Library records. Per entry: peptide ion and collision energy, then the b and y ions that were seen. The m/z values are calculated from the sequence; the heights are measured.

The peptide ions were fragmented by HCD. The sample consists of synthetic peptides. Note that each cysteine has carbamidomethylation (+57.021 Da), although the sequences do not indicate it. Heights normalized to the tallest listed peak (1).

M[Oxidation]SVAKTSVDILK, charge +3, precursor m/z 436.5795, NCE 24
147.113:0.41 <y1>
187.144:0.03 <y3²⁺>
235.075:0.21 <b2>
260.197:0.17 <y2>
334.143:0.10 <b3>
373.281:0.16 <y3>
388.232:0.05 <y7²⁺>
405.180:0.03 <b4>
452.279:0.21 <y8²⁺>
487.798:0.84 <y9²⁺>
488.308:1.00 <y4>
537.332:0.47 <y10²⁺>
580.848:0.59 <y11²⁺>
587.376:0.19 <y5>
674.408:0.34 <y6>
775.456:0.40 <y7>
903.551:0.05 <y8>
935.450:0.09 <b9>
1048.534:0.03 <b10>

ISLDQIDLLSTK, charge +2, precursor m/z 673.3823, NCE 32
147.113:0.09 <y1>
201.123:0.82 <b2>
248.160:0.16 <y2>
314.207:0.03 <b3>
335.193:0.58 <y3>
429.234:0.15 <b4>
448.277:0.29 <y4>
459.269:0.03 <y8²⁺>
516.782:0.03 <y9²⁺>
557.293:0.10 <b5>
561.361:0.28 <y5>
573.324:0.03 <y10²⁺>
616.840:0.02 <y11²⁺>
670.377:0.05 <b6>
676.388:0.74 <y6>
785.404:0.10 <b7>
789.472:0.53 <y7>
898.488:0.04 <b8>
917.530:0.37 <y8>
1032.557:1.00 <y9>
1145.641:0.49 <y10>
1232.673:0.64 <y11>

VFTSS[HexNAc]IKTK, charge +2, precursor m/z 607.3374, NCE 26
147.113:0.05 <y1>
247.144:0.51 <b2>
248.160:0.07 <y2>
348.192:0.12 <b3>
376.255:0.15 <y3>
484.269:0.15 <y7²⁺>
489.340:0.07 <y4>
557.803:0.15 <y8²⁺>
779.451:0.06 <y5>
866.483:0.22 <y6>
967.531:1.00 <y7>
1114.599:0.06 <y8>

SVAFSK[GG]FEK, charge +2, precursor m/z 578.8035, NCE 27
147.113:0.10 <y1>
187.108:0.44 <b2>
258.145:0.25 <b3>
276.155:0.02 <y2>
405.213:0.03 <b4>
423.224:0.05 <y3>
450.235:0.06 <y6²⁺>
485.753:0.20 <y7²⁺>
535.287:0.03 <y8²⁺>
665.362:0.08 <y4>
734.383:0.03 <b6>
752.394:0.38 <y5>
881.452:0.02 <b7>
899.462:0.41 <y6>
970.499:1.00 <y7>
1010.494:0.02 <b8>